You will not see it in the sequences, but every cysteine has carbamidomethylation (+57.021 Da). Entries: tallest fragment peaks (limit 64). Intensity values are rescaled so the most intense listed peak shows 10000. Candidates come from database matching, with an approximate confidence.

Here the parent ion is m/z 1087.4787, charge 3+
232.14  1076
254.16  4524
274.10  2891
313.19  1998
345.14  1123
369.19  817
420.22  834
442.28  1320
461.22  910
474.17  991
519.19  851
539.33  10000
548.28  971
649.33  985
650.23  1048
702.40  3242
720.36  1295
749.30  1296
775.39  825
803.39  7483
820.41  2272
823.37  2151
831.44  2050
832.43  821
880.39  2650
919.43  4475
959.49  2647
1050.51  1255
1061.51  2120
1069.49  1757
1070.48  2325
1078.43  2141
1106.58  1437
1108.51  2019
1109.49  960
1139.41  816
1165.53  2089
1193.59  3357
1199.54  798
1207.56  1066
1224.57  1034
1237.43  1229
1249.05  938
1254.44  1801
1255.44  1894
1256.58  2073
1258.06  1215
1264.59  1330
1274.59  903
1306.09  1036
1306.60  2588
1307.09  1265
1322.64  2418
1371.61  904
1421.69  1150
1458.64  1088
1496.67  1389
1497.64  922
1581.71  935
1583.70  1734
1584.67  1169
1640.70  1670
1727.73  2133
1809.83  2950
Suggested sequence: TGD[+14.0157]ACMVNM[+15.9949]EPSKPMCVESFQEYPPLGR
Certainty: 98%
Theoretical neutral mass: 3259.4116 Da; Explained intensity: 41%; Protein: Elongation factor 1-alpha (EEF1A2, D7FZS6); Taxon: Ectocarpus siliculosus; Neutral mass: 3259.414 Da
Assigned peaks: 539.33 is y5, 1193.59 is y10, 702.40 is y6, 1809.83 is y15, 959.49 is y8, 1306.60 is y22^2+i, 1322.64 is y11, 1061.51 is y18^2, 1256.58 is y21^2, 831.44 is y7, 313.19 is PSK internal, 1106.58 is y9, 442.28 is y4, 749.30 is b7, 1421.69 is y12, 232.14 is y2, 650.23 is b6, 1306.09 is y22^2, 1224.57 is y21-CH4SO^2, 1581.71 is y13, 1371.61 is y23^2, 519.19 is b5, 1139.41 is b10, 1199.54 is y20^2

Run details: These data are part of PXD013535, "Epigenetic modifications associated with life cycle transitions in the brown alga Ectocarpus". The sample was sourced from Ectocarpus siliculosus. Enzymatic digestion was performed using trypsin. Mass spectrometer Q Exactive HF-X, fragmentation HCD.